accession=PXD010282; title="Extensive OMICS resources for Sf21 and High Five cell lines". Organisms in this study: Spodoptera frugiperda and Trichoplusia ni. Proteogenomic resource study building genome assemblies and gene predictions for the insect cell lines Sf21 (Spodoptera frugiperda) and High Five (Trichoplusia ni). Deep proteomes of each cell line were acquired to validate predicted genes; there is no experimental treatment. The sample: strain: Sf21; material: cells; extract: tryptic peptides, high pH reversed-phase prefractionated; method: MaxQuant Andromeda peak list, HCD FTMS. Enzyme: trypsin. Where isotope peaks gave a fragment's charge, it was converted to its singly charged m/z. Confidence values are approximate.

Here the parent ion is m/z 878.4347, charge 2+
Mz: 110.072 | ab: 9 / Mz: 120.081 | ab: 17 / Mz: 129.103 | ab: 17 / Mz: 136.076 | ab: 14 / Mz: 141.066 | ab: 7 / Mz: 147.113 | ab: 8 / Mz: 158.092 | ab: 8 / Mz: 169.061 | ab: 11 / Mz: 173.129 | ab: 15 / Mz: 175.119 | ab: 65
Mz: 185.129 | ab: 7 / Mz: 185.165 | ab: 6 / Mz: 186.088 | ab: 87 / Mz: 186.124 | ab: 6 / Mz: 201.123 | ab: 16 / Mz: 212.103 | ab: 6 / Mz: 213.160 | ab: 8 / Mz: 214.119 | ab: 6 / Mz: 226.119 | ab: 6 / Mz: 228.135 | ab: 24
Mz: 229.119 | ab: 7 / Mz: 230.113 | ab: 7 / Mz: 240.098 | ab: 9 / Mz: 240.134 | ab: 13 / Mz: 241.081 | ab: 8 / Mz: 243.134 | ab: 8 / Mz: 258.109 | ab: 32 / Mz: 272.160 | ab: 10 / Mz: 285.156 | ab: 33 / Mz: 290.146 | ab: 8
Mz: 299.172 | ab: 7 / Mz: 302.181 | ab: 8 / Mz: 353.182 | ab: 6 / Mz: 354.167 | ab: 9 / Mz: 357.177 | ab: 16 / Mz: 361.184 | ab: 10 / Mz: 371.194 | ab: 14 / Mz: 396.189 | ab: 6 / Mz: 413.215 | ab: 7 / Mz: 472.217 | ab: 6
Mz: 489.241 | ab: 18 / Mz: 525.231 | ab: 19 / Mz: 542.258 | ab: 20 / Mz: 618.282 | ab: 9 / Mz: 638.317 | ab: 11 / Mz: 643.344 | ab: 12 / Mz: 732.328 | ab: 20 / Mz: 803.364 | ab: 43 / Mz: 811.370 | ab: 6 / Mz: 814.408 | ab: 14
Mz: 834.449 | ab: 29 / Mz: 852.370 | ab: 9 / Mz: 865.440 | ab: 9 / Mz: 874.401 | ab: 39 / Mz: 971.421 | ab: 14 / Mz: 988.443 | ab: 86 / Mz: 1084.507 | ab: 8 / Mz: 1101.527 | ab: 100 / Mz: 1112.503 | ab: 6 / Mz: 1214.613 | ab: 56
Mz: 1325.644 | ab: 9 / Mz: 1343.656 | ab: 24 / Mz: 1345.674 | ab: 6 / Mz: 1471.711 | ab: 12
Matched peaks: 175.119: y1, 290.146: y2, 361.184: y3, 489.241: y4, 618.282: y5, 732.328: y6, 803.364: y7, 874.401: y8, 988.443: y9, 1101.527: y10, 1214.613: y11, 1343.656: y12, 1471.711: y13, 186.088: b2, 285.156: b3, 413.215: b4, 542.258: b5, 472.217: y4-NH3, 971.421: y9-NH3, 1084.507: y10-NH3, 1325.644: y12-H2O, 169.061: b2-NH3, 396.189: b4-NH3, 525.231: b5-NH3, 638.317: b6-NH3, 865.440: b8-NH3, 158.092: a2, 186.124: internal-NV-CO, 214.119: internal-NV, 228.135: internal-VQ, 230.113: internal-QE-CO, 240.098: internal-QE-H2O, 243.134: internal-EI, 258.109: internal-QE, 299.172: internal-LNA, 353.182: internal-QEI-H2O, 357.177: internal-VQE, 371.194: internal-QEI
Match: ANVQEILNAANEQADR [almost certain]
Modified residues: none
Chemical formula: C71H118N24O28
Precursor mass error: +0.1 ppm
Matched intensity: 76%
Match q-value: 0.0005
Precursor neutral mass: 1754.855 Da